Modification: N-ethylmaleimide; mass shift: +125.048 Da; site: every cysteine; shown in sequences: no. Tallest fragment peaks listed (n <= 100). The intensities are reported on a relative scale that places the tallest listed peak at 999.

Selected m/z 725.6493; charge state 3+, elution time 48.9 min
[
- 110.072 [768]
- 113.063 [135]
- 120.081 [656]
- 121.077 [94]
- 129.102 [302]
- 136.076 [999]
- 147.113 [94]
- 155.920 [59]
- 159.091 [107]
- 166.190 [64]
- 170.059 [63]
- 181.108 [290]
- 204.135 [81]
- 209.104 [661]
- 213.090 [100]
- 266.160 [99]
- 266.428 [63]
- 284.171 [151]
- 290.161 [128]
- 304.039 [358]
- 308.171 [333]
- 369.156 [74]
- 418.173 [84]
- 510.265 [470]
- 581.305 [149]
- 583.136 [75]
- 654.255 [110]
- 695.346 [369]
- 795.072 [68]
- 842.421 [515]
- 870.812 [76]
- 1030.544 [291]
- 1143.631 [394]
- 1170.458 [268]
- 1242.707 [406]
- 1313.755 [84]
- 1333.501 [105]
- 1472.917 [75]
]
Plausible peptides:
#1 GSGEWHGSWDAYFNAPEHK: 0.90
Modifications: none | Elemental formula: C99H127N27O30 | Share of listed intensity explained: 55% | Bonds covered: 8 of 18 | Protein match: Ferrienterobactin receptor (fepA, P05825) | Protein positions: 171-189 | Organism: Escherichia coli | Measured neutral mass: 2173.926 Da
Fragment ions:
immonium Y	136.076
immonium H	110.072
immonium F	120.081
y7	842.421
y4	510.265
y6	695.346
y1-H2O	129.102
b11	1170.458
y2	284.171
y5	581.305
b6	654.255
immonium W	159.091
y2-H2O	266.160
y1	147.113

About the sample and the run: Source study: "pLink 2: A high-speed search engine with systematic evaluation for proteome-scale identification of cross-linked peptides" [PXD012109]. Species sampled: Escherichia coli. Benchmarking study for the cross-linked peptide search engine pLink 2 using 15N metabolically labeled datasets. This run belongs to the E. coli disulfide (SS) dataset: periplasmic proteins from unlabeled and 15N-labeled E. coli cells mixed 1:1, used to evaluate identification precision of native disulfide cross-links. Sample conditions: material: periplasmic proteins; medium: M9 medium; mixed: unlabeled and 15N-labeled cells; fraction: 7. Cleaved with trypsin. The instrument was Q Exactive, and the fragmentation method was HCD.